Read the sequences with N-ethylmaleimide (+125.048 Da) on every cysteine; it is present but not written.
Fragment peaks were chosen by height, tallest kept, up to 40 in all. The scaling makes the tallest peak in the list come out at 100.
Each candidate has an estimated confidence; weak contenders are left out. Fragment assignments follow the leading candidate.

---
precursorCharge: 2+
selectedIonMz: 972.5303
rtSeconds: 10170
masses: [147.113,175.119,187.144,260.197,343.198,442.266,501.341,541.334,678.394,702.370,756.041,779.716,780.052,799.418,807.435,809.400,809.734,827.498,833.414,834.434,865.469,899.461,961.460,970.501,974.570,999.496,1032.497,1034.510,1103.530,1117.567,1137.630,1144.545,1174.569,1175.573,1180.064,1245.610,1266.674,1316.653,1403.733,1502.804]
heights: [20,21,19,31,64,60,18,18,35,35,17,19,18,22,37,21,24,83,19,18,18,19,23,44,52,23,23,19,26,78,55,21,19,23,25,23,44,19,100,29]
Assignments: 147.113 is y1, 187.144 is a2, 260.197 is y2, 343.198 is b3, 442.266 is b4, 501.341 is y4, 541.334 is b5, 678.394 is b6, 702.370 is y11^2, 807.435 is b7, 827.498 is y7, 865.469 is y14^2, 970.501 is b8, 974.570 is y8, 1117.567 is b9, 1137.630 is y9, 1266.674 is y10, 1403.733 is y11, 1502.804 is y12
Best hit: TLQVVHEYFPTQLQLK (99%)
Monoisotopic mass: 1943.0516 Da | Mass error: -2.9 ppm | Species: Drosophila melanogaster | Measured neutral mass: 1943.046 Da | Residues whose order the peaks leave open: T1-L2, P10-Q12, L13-Q14

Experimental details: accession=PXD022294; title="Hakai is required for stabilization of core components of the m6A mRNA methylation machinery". The analysed material came from Drosophila melanogaster. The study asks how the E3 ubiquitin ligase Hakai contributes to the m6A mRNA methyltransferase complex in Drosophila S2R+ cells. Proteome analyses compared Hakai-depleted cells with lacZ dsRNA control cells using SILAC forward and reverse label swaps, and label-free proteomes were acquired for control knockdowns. Recorded for this sample: strain: S2R+; material: cells; genotype: control knockdown (lacZ dsRNA). Proteins were proteolysed with trypsin. MS instrument: Q Exactive Plus | fragmentation: HCD.